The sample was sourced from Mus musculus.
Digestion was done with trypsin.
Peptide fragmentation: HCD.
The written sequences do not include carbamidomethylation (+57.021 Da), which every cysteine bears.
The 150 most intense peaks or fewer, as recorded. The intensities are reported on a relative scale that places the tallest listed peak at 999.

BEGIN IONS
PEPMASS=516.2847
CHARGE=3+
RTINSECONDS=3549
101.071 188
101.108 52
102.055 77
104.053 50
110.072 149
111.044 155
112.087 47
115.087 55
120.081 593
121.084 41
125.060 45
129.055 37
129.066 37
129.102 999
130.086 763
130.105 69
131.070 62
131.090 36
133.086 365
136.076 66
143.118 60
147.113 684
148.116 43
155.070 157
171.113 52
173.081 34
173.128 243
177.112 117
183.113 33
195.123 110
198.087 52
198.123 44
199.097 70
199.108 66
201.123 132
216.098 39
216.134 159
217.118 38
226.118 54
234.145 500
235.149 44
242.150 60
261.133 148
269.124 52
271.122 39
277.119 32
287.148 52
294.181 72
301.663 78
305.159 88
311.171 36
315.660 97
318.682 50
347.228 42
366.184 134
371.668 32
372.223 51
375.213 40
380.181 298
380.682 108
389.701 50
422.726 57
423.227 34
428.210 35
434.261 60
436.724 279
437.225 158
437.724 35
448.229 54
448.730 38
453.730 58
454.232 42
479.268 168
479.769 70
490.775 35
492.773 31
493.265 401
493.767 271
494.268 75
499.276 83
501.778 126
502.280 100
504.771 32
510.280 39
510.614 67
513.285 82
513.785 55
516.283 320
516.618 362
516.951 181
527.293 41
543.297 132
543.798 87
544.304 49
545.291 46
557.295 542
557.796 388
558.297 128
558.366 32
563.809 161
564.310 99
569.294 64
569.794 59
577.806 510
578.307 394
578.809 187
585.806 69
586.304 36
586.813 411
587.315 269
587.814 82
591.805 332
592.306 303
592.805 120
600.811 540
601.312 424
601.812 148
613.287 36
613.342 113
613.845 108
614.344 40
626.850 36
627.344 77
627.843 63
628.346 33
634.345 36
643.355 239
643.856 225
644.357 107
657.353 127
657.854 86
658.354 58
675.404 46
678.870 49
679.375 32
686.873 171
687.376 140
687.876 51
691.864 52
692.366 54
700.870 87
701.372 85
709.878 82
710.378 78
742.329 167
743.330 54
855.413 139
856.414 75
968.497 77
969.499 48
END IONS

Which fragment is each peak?
immonium Q = 101.071; immonium K = 101.108; immonium E = 102.055; immonium M = 104.053; immonium R-NH3 = 112.087; y1-H2O = 129.102; y1-NH3 = 130.086; y1-H2O isotope = 130.105; y1-NH3 isotope = 131.090; y1 = 147.113; y1 isotope = 148.116; int(SL-CO) = 173.128; int(SL-H2O) = 183.113; int(QS-H2O) = 198.087; int(SL) = 201.123; int(QS) = 216.098; y2-H2O = 216.134; y2-NH3 = 217.118; y2 = 234.145; y2 isotope = 235.149; int(LQ) = 242.150; b2-NH3 = 271.122; b5 2+ = 315.660; y3 = 347.228; b6-NH3 2+ = 371.668; b6 2+ = 380.181; b6 2+ isotope = 380.682; b7-NH3 2+ = 428.210; y4 = 434.261; b7 2+ = 436.724; b7 2+ isotope = 437.225; b7 2+ 2nd isotope = 437.724; b8 2+ = 493.265; b8 2+ isotope = 493.767; b8 2+ 2nd isotope = 494.268; int(RRGE) = 499.276; precursor-H2O 3+ = 510.280; precursor-H2O 3+ isotope = 510.614; precursor 3+ = 516.283; precursor 3+ isotope = 516.618; precursor 3+ 2nd isotope = 516.951; y10-H2O 2+ = 543.297; y10-H2O 2+ isotope = 543.798; y10-H2O 2+ 2nd isotope = 544.304; y5-NH3 = 545.291; b9 2+ = 557.295; b9 2+ isotope = 557.796; b9 2+ 2nd isotope = 558.297; b10-H2O 2+ = 591.805; b10-H2O 2+ isotope = 592.306; b10-H2O 2+ 2nd isotope = 592.805; b10 2+ = 600.811; b10 2+ isotope = 601.312; b10 2+ 2nd isotope = 601.812; b5-NH3 = 613.287; b11 2+ = 657.353; b11 2+ isotope = 657.854; b11 2+ 2nd isotope = 658.354; y6 = 675.404; b12-H2O 2+ = 691.864; b12-H2O 2+ isotope = 692.366; b12 2+ = 700.870; b12 2+ isotope = 701.372; b6-NH3 = 742.329; b6-NH3 isotope = 743.330; b7-NH3 = 855.413; b7-NH3 isotope = 856.414; b8-NH3 = 968.497; b8-NH3 isotope = 969.499

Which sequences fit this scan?
1) MRRGEELLQSLSK (prob. 99%)